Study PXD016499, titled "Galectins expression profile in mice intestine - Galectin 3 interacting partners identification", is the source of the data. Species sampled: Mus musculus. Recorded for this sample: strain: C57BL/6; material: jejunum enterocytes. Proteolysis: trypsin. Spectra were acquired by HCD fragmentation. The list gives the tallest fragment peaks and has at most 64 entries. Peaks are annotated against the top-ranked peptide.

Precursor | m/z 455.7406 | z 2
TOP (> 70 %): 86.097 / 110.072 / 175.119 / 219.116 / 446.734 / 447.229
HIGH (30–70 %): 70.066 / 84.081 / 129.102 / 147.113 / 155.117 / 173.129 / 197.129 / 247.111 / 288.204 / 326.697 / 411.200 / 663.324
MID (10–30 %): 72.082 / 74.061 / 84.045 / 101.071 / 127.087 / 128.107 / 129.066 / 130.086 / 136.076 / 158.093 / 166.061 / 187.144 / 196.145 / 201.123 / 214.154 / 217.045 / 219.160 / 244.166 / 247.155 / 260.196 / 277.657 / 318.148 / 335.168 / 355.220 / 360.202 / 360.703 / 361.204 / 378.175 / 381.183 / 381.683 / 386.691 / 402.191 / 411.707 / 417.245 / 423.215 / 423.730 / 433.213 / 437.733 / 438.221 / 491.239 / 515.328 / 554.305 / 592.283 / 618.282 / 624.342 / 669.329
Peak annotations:
m/z 175.119: y1 +R
m/z 288.204: y2 +L
m/z 417.245: y3 +E
m/z 554.305: y4 +H
m/z 277.657: y4 2+
m/z 669.329: y5 +D
m/z 335.168: y5 2+
m/z 158.093: y1-NH3
m/z 101.071: a1
m/z 214.154: a2
m/z 446.734: p-H2O 2+
m/z 447.229: p-NH3 2+
m/z 84.045: imm E-H2O
m/z 86.097: imm L/I
m/z 110.072: imm H
Top hit: QLDHELR (very strong)
Theoretical neutral mass: 909.4668 Da
Precursor mass error: -0.2 ppm
Share of listed intensity explained: 32%
Species: Mus musculus
Stretches of unproven order: Q1-L2